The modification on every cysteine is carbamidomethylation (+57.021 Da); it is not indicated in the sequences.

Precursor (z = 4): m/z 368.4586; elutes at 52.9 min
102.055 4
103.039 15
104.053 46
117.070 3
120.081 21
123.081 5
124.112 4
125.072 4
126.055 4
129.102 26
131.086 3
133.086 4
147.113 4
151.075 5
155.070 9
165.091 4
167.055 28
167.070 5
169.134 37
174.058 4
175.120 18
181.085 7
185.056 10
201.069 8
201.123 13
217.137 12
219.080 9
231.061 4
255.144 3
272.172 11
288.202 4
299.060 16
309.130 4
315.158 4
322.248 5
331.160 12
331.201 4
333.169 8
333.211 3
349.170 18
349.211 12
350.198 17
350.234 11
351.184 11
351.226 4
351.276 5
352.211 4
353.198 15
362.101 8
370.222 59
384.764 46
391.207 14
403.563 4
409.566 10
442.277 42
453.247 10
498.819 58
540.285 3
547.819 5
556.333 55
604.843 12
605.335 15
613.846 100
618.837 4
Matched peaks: 175.12 is y1; 272.17 is y2; 384.76 is y6(2+); 442.28 is y7(2+); 498.82 is y8(2+); 556.33 is y9(2+); 613.85 is y10(2+); 409.57 is y10(3+); 453.25 is y11(3+); 255.14 is y2-NH3; 547.82 is y9-NH3(2+); 604.84 is y10-H2O(2+); 605.34 is y10-NH3(2+); 217.14 is a2; 231.06 is int. DD; 362.10 is int. MDD; 104.05 is M immonium
Candidates, best first:
  LMDDLDKVLRPR, probability 0.99
Calculated monoisotopic mass: 1469.8024 Da; Mass error: +1.9 ppm; Observed mass: 1469.805 Da; Residues the ladder does not order: K7-R10

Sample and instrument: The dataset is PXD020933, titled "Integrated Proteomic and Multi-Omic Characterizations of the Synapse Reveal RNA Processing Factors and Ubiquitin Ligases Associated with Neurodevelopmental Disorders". The study's record names Homo sapiens and Mus musculus. The sample: strain: hiPSC-derived induced neurons; material: induced neurons; time: 3 weeks; extract: postsynaptic density fraction. Digestion: trypsin. The peptide ions were fragmented by HCD; the mass spectrometer was Q Exactive.